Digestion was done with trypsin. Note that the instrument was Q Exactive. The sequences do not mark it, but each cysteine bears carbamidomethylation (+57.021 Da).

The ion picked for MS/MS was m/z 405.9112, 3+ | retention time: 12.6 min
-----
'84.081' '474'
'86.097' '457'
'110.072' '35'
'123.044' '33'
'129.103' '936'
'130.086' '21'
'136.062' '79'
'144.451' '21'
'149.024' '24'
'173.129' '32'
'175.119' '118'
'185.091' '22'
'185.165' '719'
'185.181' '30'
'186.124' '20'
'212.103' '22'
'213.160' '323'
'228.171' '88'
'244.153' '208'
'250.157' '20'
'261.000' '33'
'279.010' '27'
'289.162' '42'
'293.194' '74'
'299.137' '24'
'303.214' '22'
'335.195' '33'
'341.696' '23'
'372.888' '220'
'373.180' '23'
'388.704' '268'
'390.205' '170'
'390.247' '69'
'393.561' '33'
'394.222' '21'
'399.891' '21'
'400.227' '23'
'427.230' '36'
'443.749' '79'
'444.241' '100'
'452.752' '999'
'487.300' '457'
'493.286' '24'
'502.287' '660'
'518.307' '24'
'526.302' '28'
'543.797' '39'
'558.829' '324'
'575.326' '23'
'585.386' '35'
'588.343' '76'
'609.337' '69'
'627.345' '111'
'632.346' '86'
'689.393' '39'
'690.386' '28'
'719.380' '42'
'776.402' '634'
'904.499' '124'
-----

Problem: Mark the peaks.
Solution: 175.119 is y1 +R | 289.162 is y2 +N | 518.307 is y4 +KT | 575.326 is y5 +G | 632.346 is y6 +G | 719.380 is y7 +S | 776.402 is y8 +G | 388.704 is y8++ | 904.499 is y9 +K | 452.752 is y9++ | 502.287 is y10++ +V | 335.195 is y10+++ | 558.829 is y11++ +L | 372.888 is y11+++ | 213.160 is b2 +VL | 373.180 is y3-NH3 | 443.749 is y9-H2O++ | 444.241 is y9-NH3++ | 493.286 is y10-H2O++ | 185.165 is a2 | 186.124 is int. KG | 228.171 is int. VK | 84.081 is imm K-NH3 | 86.097 is imm L/I

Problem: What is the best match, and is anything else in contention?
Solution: VLVKGSGGKTNR
How sure: very strong
Probable second peptide in the scan: KPNSVTTPSKR (3+), giving 303.214 is y2 | 390.247 is y3 | 427.230 is b4 | 487.300 is y4 | 526.302 is b5 | 588.343 is y5 | 627.345 is b6 | 689.393 is y6